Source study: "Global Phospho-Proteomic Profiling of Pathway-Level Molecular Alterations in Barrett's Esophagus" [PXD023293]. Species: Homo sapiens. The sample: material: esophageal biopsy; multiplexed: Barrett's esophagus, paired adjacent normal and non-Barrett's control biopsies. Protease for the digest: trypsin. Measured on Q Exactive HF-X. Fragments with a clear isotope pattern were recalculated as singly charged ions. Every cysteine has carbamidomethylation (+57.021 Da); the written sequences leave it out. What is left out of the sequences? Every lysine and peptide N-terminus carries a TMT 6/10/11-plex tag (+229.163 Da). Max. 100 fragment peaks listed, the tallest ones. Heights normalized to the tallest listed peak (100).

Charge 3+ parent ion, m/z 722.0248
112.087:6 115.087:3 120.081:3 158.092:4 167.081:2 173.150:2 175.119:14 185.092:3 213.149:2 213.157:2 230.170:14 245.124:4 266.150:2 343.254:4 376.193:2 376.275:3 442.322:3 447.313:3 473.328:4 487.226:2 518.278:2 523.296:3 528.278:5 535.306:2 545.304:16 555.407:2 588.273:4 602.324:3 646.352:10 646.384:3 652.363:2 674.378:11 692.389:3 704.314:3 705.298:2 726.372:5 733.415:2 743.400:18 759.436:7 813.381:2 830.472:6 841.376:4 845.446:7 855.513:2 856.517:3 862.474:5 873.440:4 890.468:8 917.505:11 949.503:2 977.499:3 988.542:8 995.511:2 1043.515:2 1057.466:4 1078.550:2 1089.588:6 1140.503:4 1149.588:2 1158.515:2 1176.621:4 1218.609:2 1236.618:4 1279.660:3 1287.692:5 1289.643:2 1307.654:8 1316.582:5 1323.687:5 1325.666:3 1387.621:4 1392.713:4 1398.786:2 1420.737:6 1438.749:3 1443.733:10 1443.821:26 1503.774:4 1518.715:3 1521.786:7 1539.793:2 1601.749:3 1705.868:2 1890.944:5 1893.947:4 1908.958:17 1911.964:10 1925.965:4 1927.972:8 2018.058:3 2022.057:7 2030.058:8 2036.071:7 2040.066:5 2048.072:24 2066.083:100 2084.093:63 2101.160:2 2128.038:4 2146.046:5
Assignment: SGGSRS[Phospho]FSTASAITPSVSR
Conf.: secure
Not ruled out: none
Modified residues: phosphorylation on S6; Molecular formula: C84[13C]4H148N26[15N]O34P; Theoretical neutral mass: 2163.0524 Da; Error: +0.1 ppm; Explained intensity: 35%; Backbone bonds with an ion: 12 of 18; Observed mass: 2163.053 Da
Ions assigned: 112.087 = immonium R-NH3; 120.081 = immonium F; 158.092 = y1-NH3; 175.119 = y1; 230.170 = cleaved tag; 245.124 = y2-NH3; 518.278 = b4; 528.278 = y5-NH3; 545.304 = y5; 646.352 = y6; 646.384 = a5; 674.378 = b5; 743.400 = b6-H3PO4; 759.436 = y7; 813.381 = a6; 830.472 = y8; 841.376 = b6; 890.468 = b7-H3PO4; 917.505 = y9; 977.499 = b8-H3PO4; 988.542 = y10; 1057.466 = b8-H2O; 1078.550 = b9-H3PO4; 1089.588 = y11; 1149.588 = b10-H3PO4; 1158.515 = b9-H2O; 1176.621 = y12; 1236.618 = b11-H3PO4; 1307.654 = b12-H3PO4; 1316.582 = b11-H2O; 1323.687 = y13; 1387.621 = b12-H2O; 1392.713 = y14-H3PO4; 1420.737 = b13-H3PO4; 1518.715 = b13; 1521.786 = b14-H3PO4; 1601.749 = b14-H2O; 1705.868 = b16-H3PO4